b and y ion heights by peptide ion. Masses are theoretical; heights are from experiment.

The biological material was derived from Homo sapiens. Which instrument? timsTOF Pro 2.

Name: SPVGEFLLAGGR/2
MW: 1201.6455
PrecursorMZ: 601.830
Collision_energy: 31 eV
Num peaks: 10
284.1605 433 b3
289.1619 286 y3
473.2831 489 y5
586.3671 217 y6
617.2930 363 b6
733.4355 321 y7
862.4781 300 y8
919.4996 999 y9
971.5197 245 b10
1018.5680 210 y10

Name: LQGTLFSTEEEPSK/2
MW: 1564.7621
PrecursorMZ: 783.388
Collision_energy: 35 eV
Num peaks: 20
242.1499 619 b2
299.1714 228 b3
331.1976 380 y3
400.2191 339 b4
460.2402 520 y4
513.3031 631 b5
589.2828 345 y5
660.3715 958 b6
718.3254 339 y6
747.4036 333 b7
819.3730 654 y7
848.4512 333 b8
906.4051 695 y8
977.4938 298 b9
1053.4735 999 y9
1106.5364 140 b10
1166.5576 304 y10
1235.5790 205 b11
1267.6052 590 y11
1324.6267 795 y12

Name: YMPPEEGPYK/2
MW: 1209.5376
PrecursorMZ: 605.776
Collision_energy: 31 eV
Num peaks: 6
295.1111 134 b2
464.2504 356 y4
722.3356 148 y6
804.3232 106 b7
819.3883 259 y7
916.4411 999 y8

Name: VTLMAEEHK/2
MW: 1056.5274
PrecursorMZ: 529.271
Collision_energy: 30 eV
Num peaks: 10
284.1717 332 y2
314.2074 193 b3
413.2143 237 y3
516.2850 142 b5
542.2569 294 y4
613.2940 999 y5
645.3276 117 b6
744.3345 360 y6
857.4186 860 y7
958.4662 405 y8

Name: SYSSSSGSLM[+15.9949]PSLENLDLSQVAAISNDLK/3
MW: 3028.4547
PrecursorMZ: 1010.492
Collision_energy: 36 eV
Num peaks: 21
489.2667 514 y4
529.7957 999 y10²⁺
576.2988 831 y5
599.2308 625 b6
689.3828 794 y6
743.2842 93 b8
760.4199 215 y7
831.4570 878 y8
856.3683 439 b9
865.4520 700 y16²⁺
930.5255 486 y9
1003.4037 486 b10
1014.0364 831 y19²⁺
1058.5841 560 y10
1087.5541 598 y20²⁺
1100.4564 458 b11
1144.0962 252 y21²⁺
1145.6161 280 y11
1187.4885 607 b12
1258.7002 318 y12
1300.5725 495 b13

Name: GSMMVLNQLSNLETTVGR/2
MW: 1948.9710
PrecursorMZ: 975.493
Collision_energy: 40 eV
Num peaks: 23
232.1404 205 y2
276.1013 444 b3
432.2565 495 y4
506.2101 538 b5
533.3042 709 y5
619.2942 384 b6
662.3468 615 y6
733.3372 521 b7
775.4308 222 y7
861.3958 623 b8
889.4738 341 y8
974.4798 999 b9
976.5058 837 y9
1061.5118 410 b10
1089.5898 410 y10
1175.5547 341 b11
1217.6484 196 y11
1288.6388 102 b12
1331.6914 324 y12
1417.6814 418 b13
1444.7754 367 y13
1518.7291 504 b14
1543.8439 410 y14

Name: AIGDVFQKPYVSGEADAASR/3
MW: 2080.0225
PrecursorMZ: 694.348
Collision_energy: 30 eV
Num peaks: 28
357.1768 285 b4
404.2252 163 y4
432.1963 347 y9²⁺
456.2453 392 b5
478.7636 214 b9²⁺
519.2521 464 y5
560.2953 163 b10²⁺
590.2892 474 y6
609.8295 387 b11²⁺
611.7886 306 y12²⁺
653.3455 352 b12²⁺
675.8361 866 y13²⁺
719.3318 209 y7
731.3723 418 b7
739.8654 280 y14²⁺
746.3776 336 b14²⁺
776.3533 275 y8
781.8961 306 b15²⁺
813.3995 413 y15²⁺
839.4096 235 b16²⁺
859.4672 61 b8
862.9338 306 y16²⁺
863.3854 500 y9
920.4472 280 y17²⁺
948.9579 999 y18²⁺
962.4537 245 y10
1119.5834 76 b10
1222.5698 138 y12

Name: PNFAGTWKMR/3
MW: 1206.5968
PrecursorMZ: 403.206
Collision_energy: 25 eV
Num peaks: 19
212.1030 452 b2
306.1594 471 y2
310.6705 407 y4²⁺
359.1714 146 b3
361.1943 554 y5²⁺
389.7051 757 y6²⁺
425.2236 452 y7²⁺
430.2085 83 b4
434.2544 535 y3
487.2299 350 b5
498.7578 566 y8²⁺
517.2498 318 b9²⁺
555.7793 286 y9²⁺
588.2776 280 b6
620.3337 872 y4
721.3814 433 y5
778.4028 706 y6
849.4399 999 y7
996.5084 248 y8

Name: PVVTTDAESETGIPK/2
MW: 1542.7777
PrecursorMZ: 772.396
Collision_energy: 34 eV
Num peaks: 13
414.2711 175 y4
498.2922 999 b5
515.3188 729 y5
613.3192 716 b6
731.3934 405 y7
813.3989 135 b8
860.4360 472 y8
900.4309 648 b9
931.4731 580 y9
1046.5000 810 y10
1130.5211 283 b11
1147.5477 567 y11
1248.5955 702 y12

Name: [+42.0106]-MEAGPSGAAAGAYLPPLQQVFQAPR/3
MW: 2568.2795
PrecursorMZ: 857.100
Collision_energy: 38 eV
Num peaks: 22
272.1717 999 y2
303.1009 403 b2
374.1380 384 b3
431.1595 490 b4
471.2674 442 y4
618.3358 432 y5
640.8591 941 y11²⁺
697.4012 836 y12²⁺
717.4042 115 y6
743.3029 317 b8
778.9328 672 y13²⁺
814.3400 605 b9
845.4628 807 y7
885.3771 538 b10
942.3986 577 b11
973.5214 480 y8
1013.4357 451 b12
1070.0709 903 y21²⁺
1098.5817 461 y22²⁺
1176.4990 96 b13
1183.6582 317 y10
1280.7109 403 y11

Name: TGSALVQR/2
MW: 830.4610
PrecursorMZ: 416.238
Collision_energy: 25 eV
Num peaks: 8
246.1084 252 b3
303.1775 176 y2
317.1456 173 b4
402.2459 521 y3
515.3300 709 y4
586.3671 475 y5
673.3992 999 y6
730.4206 812 y7

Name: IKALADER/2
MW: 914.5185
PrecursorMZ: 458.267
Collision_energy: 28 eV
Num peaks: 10
304.1616 61 y2
313.2234 75 b3
419.1885 61 y3
426.3075 92 b4
490.2256 120 y4
603.3097 265 y5
612.3715 61 b6
674.3468 999 y6
741.4141 136 b7
802.4418 82 y7